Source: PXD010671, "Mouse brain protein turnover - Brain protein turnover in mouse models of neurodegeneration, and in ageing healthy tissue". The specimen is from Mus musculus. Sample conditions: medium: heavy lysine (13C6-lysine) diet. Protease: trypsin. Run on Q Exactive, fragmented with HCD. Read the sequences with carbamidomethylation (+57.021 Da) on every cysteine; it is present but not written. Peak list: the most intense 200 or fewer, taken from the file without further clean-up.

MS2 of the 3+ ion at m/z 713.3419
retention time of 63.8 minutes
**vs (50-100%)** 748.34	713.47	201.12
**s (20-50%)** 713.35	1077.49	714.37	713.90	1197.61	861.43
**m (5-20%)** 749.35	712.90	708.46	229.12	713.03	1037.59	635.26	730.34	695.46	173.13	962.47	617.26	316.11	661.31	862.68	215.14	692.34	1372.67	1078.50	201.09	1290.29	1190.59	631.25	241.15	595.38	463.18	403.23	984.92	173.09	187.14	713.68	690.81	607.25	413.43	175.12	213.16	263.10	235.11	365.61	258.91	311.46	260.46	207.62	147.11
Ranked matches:
1) TAFDEAIAELDTLSEESYK(+6) - 99%
Modifications: a heavy SILAC label on K19
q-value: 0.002
Source protein: 14-3-3 protein zeta/delta (Ywhaz, P63101)
What each peak is: 173.09 (b2); 173.13 (int LS-CO); 187.14 (int TL-CO); 201.09 (int EA); 201.12 (int LS); 215.14 (int TL); 229.12 (int LD); 263.10 (int FD); 316.11 (int DEA); 403.23 (y3); 463.18 (int AFDE); 617.26 (b6-H2O); 635.26 (b6); 661.31 (y5); 730.34 (b7-H2O); 748.34 (b7); 749.35 (b7 M+1); 861.43 (y7); 962.47 (y8); 1077.49 (y9); 1078.50 (y9 M+1); 1190.59 (y10); 1372.67 (b13-H2O)